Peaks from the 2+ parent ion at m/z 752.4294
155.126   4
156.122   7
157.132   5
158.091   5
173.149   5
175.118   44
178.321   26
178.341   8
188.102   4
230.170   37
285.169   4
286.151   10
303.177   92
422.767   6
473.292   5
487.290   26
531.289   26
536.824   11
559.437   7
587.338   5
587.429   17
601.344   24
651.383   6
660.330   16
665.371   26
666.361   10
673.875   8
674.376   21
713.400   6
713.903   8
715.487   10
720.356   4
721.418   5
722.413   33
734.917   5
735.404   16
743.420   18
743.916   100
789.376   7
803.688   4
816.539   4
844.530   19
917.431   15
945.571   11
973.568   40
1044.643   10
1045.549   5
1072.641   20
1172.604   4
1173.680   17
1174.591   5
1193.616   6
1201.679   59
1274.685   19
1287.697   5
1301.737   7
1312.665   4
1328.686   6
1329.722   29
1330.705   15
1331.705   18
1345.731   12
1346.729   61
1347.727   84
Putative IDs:
- (tmt)-K(tmt)QEEVEQR, probability 99%
Precursor mass error: -1.1 ppm | Explained intensity: 58% | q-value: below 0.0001 | Protein: Protein preY, mitochondrial (PYURF, Q96I23) | Position in protein: 107-114
Ions assigned:
  175.118 y1
  303.177 y2
  531.289 y4
  660.330 y5
  789.376 y6
  917.431 y7
  587.429 b1
  715.487 b2
  844.530 b3
  973.568 b4
  487.290 b4^2
  1072.641 b5
  536.824 b5^2
  1201.679 b6
  601.344 b6^2
  665.371 b7^2
  158.091 y1-NH3
  285.169 y2-H2O
  286.151 y2-NH3
  559.437 a1
  816.539 a3
  945.571 a4
  1044.643 a5
  1173.680 a6
  743.420 p-H2O^2
  743.916 p-NH3^2
  230.170 intact tag

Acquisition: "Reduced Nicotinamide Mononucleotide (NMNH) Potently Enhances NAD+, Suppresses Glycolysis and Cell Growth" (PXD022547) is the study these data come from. Organism(s): Homo sapiens. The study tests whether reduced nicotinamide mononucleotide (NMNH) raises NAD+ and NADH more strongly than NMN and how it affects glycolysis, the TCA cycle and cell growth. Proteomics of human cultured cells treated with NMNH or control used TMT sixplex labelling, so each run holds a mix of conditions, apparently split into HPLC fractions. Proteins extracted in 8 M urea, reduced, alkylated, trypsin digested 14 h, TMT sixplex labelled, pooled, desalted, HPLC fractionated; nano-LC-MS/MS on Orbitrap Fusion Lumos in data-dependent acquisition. Conditions of this sample: material: cultured cells. The sample was digested using trypsin. Tandem mass spectra were obtained on Orbitrap Fusion Lumos by means of HCD fragmentation.